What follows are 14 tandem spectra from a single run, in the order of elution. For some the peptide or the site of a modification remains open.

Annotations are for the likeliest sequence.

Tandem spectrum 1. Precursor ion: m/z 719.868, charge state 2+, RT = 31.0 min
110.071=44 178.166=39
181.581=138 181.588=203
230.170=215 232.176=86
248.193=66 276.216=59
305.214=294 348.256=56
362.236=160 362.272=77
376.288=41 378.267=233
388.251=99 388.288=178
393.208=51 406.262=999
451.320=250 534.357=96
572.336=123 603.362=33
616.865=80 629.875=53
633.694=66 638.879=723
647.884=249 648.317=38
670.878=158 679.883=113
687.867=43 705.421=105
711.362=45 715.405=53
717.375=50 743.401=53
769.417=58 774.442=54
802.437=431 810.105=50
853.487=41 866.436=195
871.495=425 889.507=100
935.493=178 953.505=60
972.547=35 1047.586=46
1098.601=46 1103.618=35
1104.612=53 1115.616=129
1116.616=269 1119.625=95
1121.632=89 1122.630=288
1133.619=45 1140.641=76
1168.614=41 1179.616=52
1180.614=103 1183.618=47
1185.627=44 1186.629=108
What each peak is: y1 +K(+304.21) at 451.320; y4 +GNM(+15.99) at 769.417; b1 +(+304.21)-T at 406.262; y2-CH4SO at 534.357; y4-CH4SO at 705.421; y6-H3PO4 at 935.493; b3-H3PO4 at 572.336; b5-H3PO4 at 743.401; a1 at 378.267; prec-H3PO4++ at 670.878; prec-CH4SO++ at 687.867; prec-NH3++ at 711.362; cleaved tag at 305.214
Interpretation: (+304.21)-TPS(+79.97)GNM(+15.99)K(+304.21)
Conf.: 95%
PTMs: a TMTpro tag on the N-terminus, phosphorylation on S3, oxidation on M6 and a TMTpro tag on K7
Molecular formula: C45[13C]14H102N11[15N]4O21PS
Share of listed intensity explained: 31%
Backbone bonds with an ion: 3 of 6

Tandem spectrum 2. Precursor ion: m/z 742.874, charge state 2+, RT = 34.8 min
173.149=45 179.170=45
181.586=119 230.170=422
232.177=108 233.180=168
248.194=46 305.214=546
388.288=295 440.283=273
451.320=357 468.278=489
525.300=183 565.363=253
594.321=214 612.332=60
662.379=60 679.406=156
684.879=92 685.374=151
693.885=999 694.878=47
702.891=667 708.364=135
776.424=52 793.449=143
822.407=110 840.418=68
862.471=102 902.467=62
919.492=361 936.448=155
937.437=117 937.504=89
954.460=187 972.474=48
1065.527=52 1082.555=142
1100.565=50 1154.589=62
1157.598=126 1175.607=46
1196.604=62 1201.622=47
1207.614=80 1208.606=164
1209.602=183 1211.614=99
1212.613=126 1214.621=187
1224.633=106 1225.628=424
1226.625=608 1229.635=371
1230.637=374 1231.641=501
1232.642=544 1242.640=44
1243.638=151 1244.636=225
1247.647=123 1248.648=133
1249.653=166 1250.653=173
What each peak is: y1 +K(+304.21) at 451.320; y2 +N at 565.363; y3 +N at 679.406; y4 +N at 793.449; b1 +(+304.21)-Y at 468.278; b2 +G at 525.300; y3-NH3 at 662.379; y4-NH3 at 776.424; y5-H3PO4 at 862.471; y6-H3PO4 at 919.492; b3-H3PO4 at 594.321; b4-H3PO4 at 708.364; b5-H3PO4 at 822.407; b6-H3PO4 at 936.448; a1 at 440.283; prec-H3PO4++ at 693.885; cleaved tag at 305.214
Interpretation: (+304.21)-YGS(+79.97)NNNK(+304.21)
Conf.: 99%
PTMs: a TMTpro tag on the N-terminus, phosphorylation on S3 and a TMTpro tag on K7
Molecular formula: C48[13C]14H100N13[15N]4O22P
Share of listed intensity explained: 36%
Backbone bonds with an ion: 6 of 6

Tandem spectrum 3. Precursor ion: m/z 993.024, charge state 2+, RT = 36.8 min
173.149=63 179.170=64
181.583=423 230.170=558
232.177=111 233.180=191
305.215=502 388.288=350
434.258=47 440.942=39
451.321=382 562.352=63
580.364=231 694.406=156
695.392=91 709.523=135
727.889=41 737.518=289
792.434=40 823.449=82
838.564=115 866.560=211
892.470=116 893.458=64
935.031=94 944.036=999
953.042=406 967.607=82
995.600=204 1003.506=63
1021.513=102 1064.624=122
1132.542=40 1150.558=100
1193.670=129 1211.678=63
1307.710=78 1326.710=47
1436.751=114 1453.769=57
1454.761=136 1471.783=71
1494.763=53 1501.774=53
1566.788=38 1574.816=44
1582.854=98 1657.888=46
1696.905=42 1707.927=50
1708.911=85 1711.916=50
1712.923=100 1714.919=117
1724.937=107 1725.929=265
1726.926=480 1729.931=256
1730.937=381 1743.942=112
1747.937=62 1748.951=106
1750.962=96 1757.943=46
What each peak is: y1 +K(+304.21) at 451.321; y2 +E at 580.364; y3 +N at 694.406; y4 +E at 823.449; b1 +(+304.21)-K(+304.21) at 737.518; b2 +E at 866.560; b3 +E at 995.600; y2-H2O at 562.352; y5-H3PO4 at 892.470; y6-H3PO4 at 1021.513; y7-H3PO4 at 1150.558; b4-H3PO4 at 1064.624; b5-H3PO4 at 1193.670; b6-H3PO4 at 1307.710; b7-H3PO4 at 1436.751; a1 at 709.523; a2 at 838.564; a3 at 967.607; prec-H3PO4++ at 944.036; cleaved tag at 305.215
Interpretation: (+304.21)-K(+304.21)EES(+79.97)ENEK(+304.21)
Conf.: 99%
PTMs: a TMTpro tag on the N-terminus, a TMTpro tag on K1, phosphorylation on S4 and a TMTpro tag on K8
Molecular formula: C63[13C]21H141N14[15N]6O31P
Share of listed intensity explained: 42%
Backbone bonds with an ion: 7 of 7

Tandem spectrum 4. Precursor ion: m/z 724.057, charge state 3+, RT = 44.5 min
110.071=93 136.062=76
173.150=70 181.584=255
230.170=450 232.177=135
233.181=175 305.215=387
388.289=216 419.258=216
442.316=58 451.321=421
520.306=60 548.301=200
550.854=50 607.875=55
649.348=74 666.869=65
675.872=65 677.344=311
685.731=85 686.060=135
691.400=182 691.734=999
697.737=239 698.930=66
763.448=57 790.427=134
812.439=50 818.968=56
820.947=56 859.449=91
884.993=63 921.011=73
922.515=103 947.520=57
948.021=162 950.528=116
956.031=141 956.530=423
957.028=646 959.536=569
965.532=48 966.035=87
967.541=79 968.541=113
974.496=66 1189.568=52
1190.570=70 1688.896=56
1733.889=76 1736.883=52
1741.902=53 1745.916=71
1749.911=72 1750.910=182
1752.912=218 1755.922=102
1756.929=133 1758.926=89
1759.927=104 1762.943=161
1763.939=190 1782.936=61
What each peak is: y1 +K(+304.21) at 451.321; y2++ +K(+304.21) at 442.316; b1 +(+304.21)-N at 419.258; b2 +E at 548.301; b3 +E at 677.344; b4 +I at 790.427; y9-H2O at 1733.889; b5-H3PO4 at 859.449; b8-H3PO4 at 1189.568; a2 at 520.306; a3 at 649.348; prec-H3PO4+++ at 691.400; cleaved tag at 305.215; b8-H3PO4 13C at 1190.570
Interpretation: (+304.21)-NEEIS(+79.97)NSEK(+304.21)K(+304.21)
Conf.: 55%
Lower-ranked matches: (+304.21)-NEEISNS(+79.97)EK(+304.21)K(+304.21) (45%)
The fragments leave the site open.

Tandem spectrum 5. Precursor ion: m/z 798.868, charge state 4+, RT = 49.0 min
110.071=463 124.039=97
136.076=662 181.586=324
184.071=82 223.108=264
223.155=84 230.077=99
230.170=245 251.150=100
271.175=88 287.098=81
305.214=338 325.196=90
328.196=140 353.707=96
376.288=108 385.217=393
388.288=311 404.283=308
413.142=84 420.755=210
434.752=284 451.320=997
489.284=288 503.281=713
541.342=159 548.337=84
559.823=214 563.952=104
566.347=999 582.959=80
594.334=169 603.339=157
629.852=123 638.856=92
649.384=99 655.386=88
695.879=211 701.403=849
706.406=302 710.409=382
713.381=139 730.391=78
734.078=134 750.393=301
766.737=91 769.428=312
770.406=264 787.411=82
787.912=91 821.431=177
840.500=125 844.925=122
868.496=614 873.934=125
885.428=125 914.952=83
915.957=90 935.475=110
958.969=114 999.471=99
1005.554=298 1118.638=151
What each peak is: y1 +K(+304.21) at 451.320; y2 +D at 566.347; y3 +M(+15.99) at 713.381; y4 +G at 770.406; b1 +(+304.21)-V at 404.283; b2 +H at 541.342; b2++ at 271.175; b3 +N at 655.386; b3++ at 328.196; b4 +N at 769.428; b4++ at 385.217; b5 +V at 868.496; b5++ at 434.752; b6 +H at 1005.554; b6++ at 503.281; b7 +I at 1118.638; b7++ at 559.823; b8++ +S at 603.339; b9++ +A at 638.856; b10++ +N at 695.879; y2-H2O at 548.337; y3-CH4SO at 649.384; y4-CH4SO at 706.406; b8-H2O++ at 594.334; b9-H2O++ at 629.852; b11-H3PO4++ at 730.391; b12-H3PO4++ at 787.411; b13-H3PO4++ at 844.925; a1 at 376.288; a5 at 840.500; int(HI-CO) at 223.155; int(ND) at 230.077; int(HI) at 251.150; int(NDG) at 287.098; imm. H at 110.071; imm. Y at 136.076; cleaved tag at 305.214; b12-H3PO4++ 13C at 787.912
Interpretation: (+304.21)-VHNNVHISANS(+79.97)NDGTSYNNGM(+15.99)DK(+304.21)
Conf.: 85%
PTMs: a TMTpro tag on the N-terminus, phosphorylation on S11, oxidation on M21 and a TMTpro tag on K23
Molecular formula: C116[13C]14H205N36[15N]4O49PS
Share of listed intensity explained: 66%
Backbone bonds with an ion: 14 of 22

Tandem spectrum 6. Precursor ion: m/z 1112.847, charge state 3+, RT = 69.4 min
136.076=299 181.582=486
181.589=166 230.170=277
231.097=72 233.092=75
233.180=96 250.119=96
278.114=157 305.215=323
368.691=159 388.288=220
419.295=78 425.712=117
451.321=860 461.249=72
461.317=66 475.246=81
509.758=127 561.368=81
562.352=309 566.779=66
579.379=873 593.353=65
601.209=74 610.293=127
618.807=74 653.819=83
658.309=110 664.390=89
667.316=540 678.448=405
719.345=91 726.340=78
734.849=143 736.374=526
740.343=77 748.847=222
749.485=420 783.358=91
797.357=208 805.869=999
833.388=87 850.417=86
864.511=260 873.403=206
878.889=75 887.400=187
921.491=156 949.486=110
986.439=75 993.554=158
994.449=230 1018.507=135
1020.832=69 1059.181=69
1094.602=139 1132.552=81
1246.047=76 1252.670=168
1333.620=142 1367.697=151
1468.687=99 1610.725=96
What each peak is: y1 +K(+304.21) at 451.321; y2 +Q at 579.379; y3 +V at 678.448; y4 +A at 749.485; y5 +D at 864.511; y6 +E at 993.554; y7 +T at 1094.602; y9 +GT at 1252.670; b1 +(+304.21)-R at 461.317; b3 +C(+57.02)D at 736.374; b3++ at 368.691; b4 +N at 850.417; b4++ at 425.712; b5 +V at 949.486; b5++ at 475.246; y2-H2O at 561.368; y2-NH3 at 562.352; b3-NH3 at 719.345; b4-NH3 at 833.388; b6-H3PO4 at 1018.507; b6-H3PO4++ at 509.758; b7-H3PO4 at 1132.552; b7-H3PO4++ at 566.779; b8-H3PO4++ at 610.293; b9-H3PO4 at 1333.620; b9-H3PO4++ at 667.316; b10-H3PO4++ at 748.847; b11-H3PO4 at 1610.725; b11-H3PO4++ at 805.869; b12-H3PO4++ at 887.400; a2 at 593.353; a5 at 921.491; int(TE) at 231.097; int(NY-CO) at 250.119; int(NY) at 278.114; imm. Y at 136.076; cleaved tag at 305.215
Interpretation: (+304.21)-RC(+57.02)DNVS(+79.97)NSNYNYVNGTTEDAVQK(+304.21)
Conf.: 90%
PTMs: a TMTpro tag on the N-terminus, carbamidomethylation on C2, phosphorylation on S6 and a TMTpro tag on K23
Molecular formula: C123[13C]14H217N36[15N]4O52PS
Share of listed intensity explained: 71%
Backbone bonds with an ion: 12 of 22

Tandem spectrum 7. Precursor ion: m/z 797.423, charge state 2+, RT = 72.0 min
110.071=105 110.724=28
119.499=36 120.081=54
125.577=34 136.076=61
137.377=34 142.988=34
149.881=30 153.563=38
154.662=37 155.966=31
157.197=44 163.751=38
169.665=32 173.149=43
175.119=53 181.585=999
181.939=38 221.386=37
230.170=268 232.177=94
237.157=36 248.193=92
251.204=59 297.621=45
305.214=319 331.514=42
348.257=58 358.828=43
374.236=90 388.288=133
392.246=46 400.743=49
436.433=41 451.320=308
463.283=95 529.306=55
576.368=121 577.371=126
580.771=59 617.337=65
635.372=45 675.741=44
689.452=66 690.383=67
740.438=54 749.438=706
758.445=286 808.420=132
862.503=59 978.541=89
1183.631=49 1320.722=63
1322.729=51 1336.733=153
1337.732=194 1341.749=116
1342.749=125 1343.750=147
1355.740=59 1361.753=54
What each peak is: y1 +K(+304.21) at 451.320; b2 +(+304.21)-GT at 463.283; b3 +L at 576.368; b4 +I at 689.452; y3-H3PO4 at 635.372; cleaved tag at 305.214
Interpretation: (+304.21)-GTLIGDDS(+79.97)K(+304.21)
Conf.: 90%
PTMs: a TMTpro tag on the N-terminus, phosphorylation on S8 and a TMTpro tag on K9
Molecular formula: C53[13C]14H115N12[15N]4O25P
Share of listed intensity explained: 14%
Backbone bonds with an ion: 4 of 8

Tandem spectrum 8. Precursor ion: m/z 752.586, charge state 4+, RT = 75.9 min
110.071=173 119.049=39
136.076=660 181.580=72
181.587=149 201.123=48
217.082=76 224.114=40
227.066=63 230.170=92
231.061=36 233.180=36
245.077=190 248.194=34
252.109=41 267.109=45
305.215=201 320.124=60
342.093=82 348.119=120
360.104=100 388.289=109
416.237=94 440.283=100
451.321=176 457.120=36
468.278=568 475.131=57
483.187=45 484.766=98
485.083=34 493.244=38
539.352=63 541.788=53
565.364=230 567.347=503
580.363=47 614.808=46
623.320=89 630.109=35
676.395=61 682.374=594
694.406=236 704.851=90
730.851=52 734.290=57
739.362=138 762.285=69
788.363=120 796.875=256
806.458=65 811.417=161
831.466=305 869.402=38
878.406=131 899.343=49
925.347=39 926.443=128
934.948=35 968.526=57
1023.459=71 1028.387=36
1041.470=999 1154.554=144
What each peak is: y1 +K(+304.21) at 451.321; y2 +N at 565.364; y3 +E at 694.406; y4 +H at 831.466; y4++ at 416.237; y5 +H at 968.526; y5++ at 484.766; y6++ +N at 541.788; y7++ +Y at 623.320; y8++ +Y at 704.851; b1 +(+304.21)-Y at 468.278; b2 +V at 567.347; b3 +D at 682.374; b4 +E at 811.417; b5 +D at 926.443; b6 +D at 1041.470; b7 +L at 1154.554; y3-H2O at 676.395; y7-NH3++ at 614.808; y9-H3PO4++ at 739.362; y10-H3PO4++ at 796.875; y11-H3PO4++ at 878.406; y12-H3PO4++ at 934.948; b6-H2O at 1023.459; a1 at 440.283; a2 at 539.352; int(DE-CO) at 217.082; int(NH-CO) at 224.114; int(DE-H2O) at 227.066; int(DD) at 231.061; int(DE) at 245.077; int(NH) at 252.109; int(HE) at 267.109; int(DED-H2O) at 342.093; int(DED) at 360.104; int(DEDD) at 475.131; imm. H at 110.071; imm. Y at 136.076; cleaved tag at 305.215
Interpretation: (+304.21)-YVDEDDLYDS(+79.97)YYNHHENK(+304.21)
Conf.: 99%
PTMs: a TMTpro tag on the N-terminus, phosphorylation on S10 and a TMTpro tag on K18
Molecular formula: C118[13C]14H186N27[15N]4O47P
Share of listed intensity explained: 83%
Backbone bonds with an ion: 15 of 17

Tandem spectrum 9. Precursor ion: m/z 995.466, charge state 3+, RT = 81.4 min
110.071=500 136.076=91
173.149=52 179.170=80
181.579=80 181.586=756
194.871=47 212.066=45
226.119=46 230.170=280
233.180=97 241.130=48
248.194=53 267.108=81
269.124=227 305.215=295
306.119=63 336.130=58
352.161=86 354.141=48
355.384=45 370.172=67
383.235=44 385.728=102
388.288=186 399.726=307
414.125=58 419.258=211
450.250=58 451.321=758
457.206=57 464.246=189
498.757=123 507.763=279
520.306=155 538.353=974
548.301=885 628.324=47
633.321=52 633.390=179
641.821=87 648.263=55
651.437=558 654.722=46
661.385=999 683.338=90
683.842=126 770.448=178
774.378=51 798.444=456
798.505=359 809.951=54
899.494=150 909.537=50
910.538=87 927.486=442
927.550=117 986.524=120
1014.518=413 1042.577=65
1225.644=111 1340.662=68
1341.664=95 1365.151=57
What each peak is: y1 +K(+304.21) at 451.321; y2 +S at 538.353; y3 +L at 651.437; y4 +F at 798.505; y5 +E at 927.550; y6 +D at 1042.577; b1 +(+304.21)-N at 419.258; b2 +E at 548.301; b3 +L at 661.385; b4 +H at 798.444; b4++ at 399.726; b5 +E at 927.486; b5++ at 464.246; b6 +S at 1014.518; b6++ at 507.763; b9++ +PGN at 641.821; y5-H2O at 909.537; y8-H3PO4 at 1225.644; y9-H3PO4 at 1340.662; b6-H2O++ at 498.757; b10-H2O++ at 683.338; a2 at 520.306; a3 at 633.390; a4 at 770.448; a5 at 899.494; a6 at 986.524; int(HE) at 267.108; int(PGN) at 269.124; int(HES-H2O) at 336.130; int(HES) at 354.141; int(PGNT) at 370.172; int(PGNTYD) at 648.263; imm. H at 110.071; imm. Y at 136.076; cleaved tag at 305.215; b10-H2O++ 13C at 683.842; y9-H3PO4 13C at 1341.664
Interpretation: (+304.21)-NELHESPGNTYDS(+79.97)NDEFLSK(+304.21)
Conf.: 70%
Lower-ranked matches: (+304.21)-NELHESPGNT(+79.97)YDSNDEFLSK(+304.21) (30%)
The fragments leave the site open.

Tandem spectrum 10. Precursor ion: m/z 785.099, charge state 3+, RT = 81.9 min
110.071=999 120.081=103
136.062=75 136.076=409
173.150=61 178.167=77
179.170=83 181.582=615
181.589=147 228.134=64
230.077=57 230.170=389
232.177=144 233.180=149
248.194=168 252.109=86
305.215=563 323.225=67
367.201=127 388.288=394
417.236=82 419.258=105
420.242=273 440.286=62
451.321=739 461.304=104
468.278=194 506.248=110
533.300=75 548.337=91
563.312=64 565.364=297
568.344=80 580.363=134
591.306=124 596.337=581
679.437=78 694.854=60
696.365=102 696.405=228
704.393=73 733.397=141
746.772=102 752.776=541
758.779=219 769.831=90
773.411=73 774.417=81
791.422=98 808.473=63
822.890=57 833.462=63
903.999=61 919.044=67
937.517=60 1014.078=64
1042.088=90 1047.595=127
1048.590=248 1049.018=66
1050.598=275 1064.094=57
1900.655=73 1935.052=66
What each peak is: y1 +K(+304.21) at 451.321; y2 +E at 580.363; y3 +V at 679.437; y4 +E at 808.473; y5 +E at 937.517; b1 +(+304.21)-D at 420.242; b3 +GN at 591.306; b4 +L at 704.393; b8++ at 773.411; a3 at 563.312; cleaved tag at 305.215
Interpretation: (+304.21)-DGNLS(+79.97)IK(+304.21)EEVEK(+304.21)
Conf.: 90%
PTMs: a TMTpro tag on the N-terminus, phosphorylation on S5, a TMTpro tag on K7 and a TMTpro tag on K12
Molecular formula: C81[13C]21H173N18[15N]6O35P
Share of listed intensity explained: 20%
Backbone bonds with an ion: 8 of 11

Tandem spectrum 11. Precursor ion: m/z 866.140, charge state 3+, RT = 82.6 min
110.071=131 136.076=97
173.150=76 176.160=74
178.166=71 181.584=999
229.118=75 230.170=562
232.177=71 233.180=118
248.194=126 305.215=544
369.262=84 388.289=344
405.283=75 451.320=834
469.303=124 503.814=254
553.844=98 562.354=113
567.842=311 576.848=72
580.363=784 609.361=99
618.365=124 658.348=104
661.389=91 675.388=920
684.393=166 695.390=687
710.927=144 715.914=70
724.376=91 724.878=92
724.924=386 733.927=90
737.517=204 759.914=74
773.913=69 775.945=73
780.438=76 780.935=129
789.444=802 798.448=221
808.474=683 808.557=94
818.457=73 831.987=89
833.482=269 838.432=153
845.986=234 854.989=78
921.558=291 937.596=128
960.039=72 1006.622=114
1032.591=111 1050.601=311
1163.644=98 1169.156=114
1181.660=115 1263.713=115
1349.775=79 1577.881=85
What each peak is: y1 +K(+304.21) at 451.320; y2 +E at 580.363; y3 +D at 695.390; y4 +L at 808.474; y5 +I at 921.558; y6 +E at 1050.601; y8 +NV at 1263.713; b1 +(+304.21)-K(+304.21) at 737.517; b1++ at 369.262; b2 +A at 808.557; b3 +E at 937.596; b3++ at 469.303; b7++ at 724.376; b8++ +V at 773.913; b9++ +E at 838.432; y2-H2O at 562.354; y6-H2O at 1032.591; b4-H3PO4 at 1006.622; b4-H3PO4++ at 503.814; b5-H3PO4++ at 567.842; b6-H3PO4++ at 618.365; b6-H2O++ at 658.348; b7-H3PO4 at 1349.775; b7-H3PO4++ at 675.388; b8-H3PO4++ at 724.924; b9-H3PO4 at 1577.881; b9-H3PO4++ at 789.444; b10-H3PO4++ at 845.986; b12-H3PO4++ at 960.039; prec-H3PO4+++ at 833.482; int(VE) at 229.118; cleaved tag at 305.215; b7++ 13C at 724.878
Interpretation: (+304.21)-K(+304.21)AES(+79.97)QTNVEILDEK(+304.21)
Conf.: 98%
PTMs: a TMTpro tag on the N-terminus, a TMTpro tag on K1, phosphorylation on S4 and a TMTpro tag on K14
Molecular formula: C91[13C]21H190N21[15N]6O39P
Share of listed intensity explained: 66%
Backbone bonds with an ion: 11 of 13

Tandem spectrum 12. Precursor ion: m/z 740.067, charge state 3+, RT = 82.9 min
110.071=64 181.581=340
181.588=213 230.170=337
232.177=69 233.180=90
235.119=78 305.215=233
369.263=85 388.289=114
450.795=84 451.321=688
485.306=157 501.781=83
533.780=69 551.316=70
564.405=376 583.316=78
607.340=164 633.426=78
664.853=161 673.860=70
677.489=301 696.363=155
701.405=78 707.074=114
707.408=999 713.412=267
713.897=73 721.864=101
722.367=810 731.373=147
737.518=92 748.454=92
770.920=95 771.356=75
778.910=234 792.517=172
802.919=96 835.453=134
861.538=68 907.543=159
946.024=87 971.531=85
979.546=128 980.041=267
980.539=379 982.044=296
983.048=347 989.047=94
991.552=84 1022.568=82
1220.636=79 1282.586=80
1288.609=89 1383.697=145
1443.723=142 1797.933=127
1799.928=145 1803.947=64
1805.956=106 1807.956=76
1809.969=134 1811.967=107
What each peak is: y1 +K(+304.21) at 451.321; y2 +I at 564.405; y3 +I at 677.489; y4 +D at 792.517; y5 +D at 907.543; y6 +D at 1022.568; b1 +(+304.21)-K(+304.21) at 737.518; b1++ at 369.263; b2++ +Y at 450.795; b7++ at 771.356; y8-H3PO4 at 1220.636; y9-H3PO4 at 1383.697; b3-H3PO4++ at 485.306; b5-H3PO4++ at 607.340; b6-H3PO4++ at 664.853; b7-H3PO4 at 1443.723; b7-H3PO4++ at 722.367; b8-H3PO4++ at 778.910; b9-H3PO4++ at 835.453; prec-H3PO4+++ at 707.408; cleaved tag at 305.215
Interpretation: (+304.21)-K(+304.21)YS(+79.97)EDDDIIK(+304.21)
Conf.: 99%
PTMs: a TMTpro tag on the N-terminus, a TMTpro tag on K1, phosphorylation on S3 and a TMTpro tag on K10
Molecular formula: C77[13C]21H160N15[15N]6O33P
Share of listed intensity explained: 48%
Backbone bonds with an ion: 8 of 9

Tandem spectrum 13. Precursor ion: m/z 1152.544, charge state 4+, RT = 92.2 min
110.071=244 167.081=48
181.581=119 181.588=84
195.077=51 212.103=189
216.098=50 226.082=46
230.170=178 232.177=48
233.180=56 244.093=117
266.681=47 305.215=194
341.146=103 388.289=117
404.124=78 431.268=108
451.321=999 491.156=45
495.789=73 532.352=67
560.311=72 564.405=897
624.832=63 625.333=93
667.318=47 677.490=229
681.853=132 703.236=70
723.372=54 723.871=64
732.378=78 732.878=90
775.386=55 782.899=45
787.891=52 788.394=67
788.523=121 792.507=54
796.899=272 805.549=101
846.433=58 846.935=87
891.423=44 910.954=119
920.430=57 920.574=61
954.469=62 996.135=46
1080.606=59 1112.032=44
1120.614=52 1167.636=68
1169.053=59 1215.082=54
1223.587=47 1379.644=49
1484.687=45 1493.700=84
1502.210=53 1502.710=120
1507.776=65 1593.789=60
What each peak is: y1 +K(+304.21) at 451.321; y2 +I at 564.405; y3 +I at 677.490; y4 +Q at 805.549; y5 +D at 920.574; y6 +C(+57.02) at 1080.606; y7 +S at 1167.636; y10 +PNE at 1507.776; b2 +(+304.21)-AR at 532.352; b2++ at 266.681; b4 +IF at 792.507; y4-NH3 at 788.523; b5-H3PO4++ at 431.268; b6-H3PO4++ at 495.789; b7-H3PO4++ at 560.311; b8-H3PO4++ at 624.832; b9-H3PO4++ at 681.853; b10-H3PO4++ at 732.378; b11-H3PO4++ at 796.899; b12-H3PO4++ at 846.433; b13-H3PO4++ at 910.954; b14-H3PO4++ at 954.469; int(NP) at 212.103; int(NT) at 216.098; int(EN-H2O) at 226.082; int(EN) at 244.093; int(PNE) at 341.146; int(C(+57.02)DQ) at 404.124; int(NESC(+57.02)) at 491.156; int(PNESC(+57.02)D) at 703.236; imm. H at 110.071; cleaved tag at 305.215; b8-H3PO4++ 13C at 625.333; b10-H3PO4++ 13C at 732.878; b12-H3PO4++ 13C at 846.935
Interpretation: (+304.21)-ARIFS(+79.97)EEENTEVESAENNHTNSLNPNESC(+57.02)DQIIK(+304.21)
Conf.: 99%
PTMs: a TMTpro tag on the N-terminus, phosphorylation on S5, carbamidomethylation on C29 and a TMTpro tag on K34
Molecular formula: C176[13C]14H303N50[15N]4O74PS
Share of listed intensity explained: 73%
Backbone bonds with an ion: 10 of 33

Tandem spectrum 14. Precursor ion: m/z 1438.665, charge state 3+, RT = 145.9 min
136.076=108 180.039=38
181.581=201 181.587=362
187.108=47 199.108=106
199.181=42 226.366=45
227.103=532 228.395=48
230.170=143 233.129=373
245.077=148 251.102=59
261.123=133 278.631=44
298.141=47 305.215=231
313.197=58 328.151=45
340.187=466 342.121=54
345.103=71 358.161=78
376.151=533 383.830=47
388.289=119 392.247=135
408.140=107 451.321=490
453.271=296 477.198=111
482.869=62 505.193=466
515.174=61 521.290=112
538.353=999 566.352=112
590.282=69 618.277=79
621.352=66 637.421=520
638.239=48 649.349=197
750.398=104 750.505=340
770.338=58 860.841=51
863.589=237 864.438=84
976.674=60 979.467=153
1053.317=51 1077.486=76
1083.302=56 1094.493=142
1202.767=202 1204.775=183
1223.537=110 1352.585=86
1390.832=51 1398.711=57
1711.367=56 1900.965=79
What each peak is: y1 +K(+304.21) at 451.321; y2 +S at 538.353; y3 +V at 637.421; y4 +L at 750.505; y5 +L at 863.589; y6 +I at 976.674; y8 +PE at 1202.767; b1 +(+304.21)-S at 392.247; b2 +E at 521.290; b3 +Q at 649.349; b4 +T at 750.398; b5 +N at 864.438; b6 +D at 979.467; b7 +D at 1094.493; b8 +E at 1223.537; b9 +E at 1352.585; a3 at 621.352; int(VS) at 187.108; int(TP) at 199.108; int(PE) at 227.103; int(PY-CO) at 233.129; int(DE) at 245.077; int(PY) at 261.123; int(TPE) at 328.151; int(PEI) at 340.187; int(NDD) at 345.103; int(DEI) at 358.161; int(PYD) at 376.151; int(YDE) at 408.140; int(PEIL) at 453.271; int(PYDE) at 505.193; int(PEILL) at 566.352; int(PYDEI) at 618.277; imm. Y at 136.076; cleaved tag at 305.215
Interpretation: (+304.21)-SEQTNDDEENS(+79.97)DTDNDLPYDEISTPEILLVSK(+304.21)
Conf.: 40%
Lower-ranked matches: (+304.21)-SEQTNDDEENSDTDNDLPYDEIST(+79.97)PEILLVSK(+304.21) (20%); (+304.21)-SEQTNDDEENSDT(+79.97)DNDLPYDEISTPEILLVSK(+304.21) (15%); (+304.21)-SEQTNDDEENSDTDNDLPY(+79.97)DEISTPEILLVSK(+304.21) (10%)
The fragments leave the site open.

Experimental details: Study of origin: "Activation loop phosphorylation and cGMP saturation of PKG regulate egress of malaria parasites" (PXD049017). The sample was taken from Plasmodium falciparum 3D7. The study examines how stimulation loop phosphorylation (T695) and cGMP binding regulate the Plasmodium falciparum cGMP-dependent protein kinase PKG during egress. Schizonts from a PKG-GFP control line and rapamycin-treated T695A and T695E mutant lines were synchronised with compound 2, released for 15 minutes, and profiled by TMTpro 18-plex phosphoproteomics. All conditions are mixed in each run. The sample: strain: 3D7; material: schizonts; treatment: compound 2 for 2 h then washout for 15 min; extract: phosphopeptides (SMOAC TiO2 and Fe-NTA), high pH reversed-phase fraction; tmt mix: PKG-GFP control, pkg T695A and pkg T695E lines (rapamycin treated), 3 biological x 2 technical replicates; fraction: 4. Protein cleavage by trypsin. The spectra come from Orbitrap Eclipse, and fragmentation was by HCD.